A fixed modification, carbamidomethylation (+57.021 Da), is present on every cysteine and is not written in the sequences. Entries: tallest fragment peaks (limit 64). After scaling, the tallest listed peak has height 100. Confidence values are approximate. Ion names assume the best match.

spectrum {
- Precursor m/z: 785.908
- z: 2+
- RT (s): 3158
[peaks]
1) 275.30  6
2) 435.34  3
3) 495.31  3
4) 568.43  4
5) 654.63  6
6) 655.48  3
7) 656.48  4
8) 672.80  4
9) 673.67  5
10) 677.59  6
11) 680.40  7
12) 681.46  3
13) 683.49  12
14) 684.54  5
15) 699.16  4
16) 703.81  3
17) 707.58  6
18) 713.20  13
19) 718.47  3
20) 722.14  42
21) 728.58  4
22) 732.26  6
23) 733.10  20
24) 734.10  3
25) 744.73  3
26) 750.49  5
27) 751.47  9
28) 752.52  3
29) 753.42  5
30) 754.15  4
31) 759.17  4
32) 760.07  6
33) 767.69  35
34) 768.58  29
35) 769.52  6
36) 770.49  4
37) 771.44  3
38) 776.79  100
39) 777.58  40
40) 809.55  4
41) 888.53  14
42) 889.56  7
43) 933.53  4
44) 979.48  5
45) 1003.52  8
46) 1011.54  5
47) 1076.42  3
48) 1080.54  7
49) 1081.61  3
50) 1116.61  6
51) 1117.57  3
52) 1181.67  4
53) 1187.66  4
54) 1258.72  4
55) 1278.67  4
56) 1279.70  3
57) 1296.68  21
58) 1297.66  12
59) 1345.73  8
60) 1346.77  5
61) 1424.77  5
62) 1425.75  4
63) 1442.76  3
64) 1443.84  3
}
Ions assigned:
m/z 275.30: y2
m/z 888.53: y7
m/z 1003.52: y8
m/z 1116.61: y9
m/z 1187.66: y10
m/z 1258.72: y11
m/z 1345.73: y12
m/z 1442.76: y13
m/z 722.14: y13^2
m/z 568.43: b6
m/z 683.49: b7
m/z 770.49: b8
m/z 933.53: b9
m/z 1080.54: b10
m/z 1181.67: b11
m/z 1296.68: b12
m/z 753.42: b8-NH3
m/z 1278.67: b12-H2O
m/z 713.20: b13^2 or y13-H2O^2
m/z 776.79: parent-H2O^2
m/z 684.54: b7+i
m/z 889.56: y7+i
m/z 1081.61: b10+i
m/z 1117.57: y9+i
m/z 1297.66: b12+i
m/z 1346.77: y12+i
m/z 1443.84: y13+i
Sequence: KPSAALDSYFTDKK [firm]
Modified residues: none; Molecular formula: C71H111N17O23; Calculated monoisotopic mass: 1569.8039 Da; Matched intensity: 53%; Bonds covered: 12 of 13; Precursor neutral mass: 1569.801 Da

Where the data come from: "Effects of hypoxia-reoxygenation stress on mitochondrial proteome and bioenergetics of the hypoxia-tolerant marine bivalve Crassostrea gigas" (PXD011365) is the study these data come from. organism=Magallana gigas. Recorded for this sample: material: gill mitochondria; extract: phosphoprotein-enriched mitochondrial proteins. The peptides result from digestion with trypsin. Fragmentation = CID. Fragment tolerance: 0.5 m/z.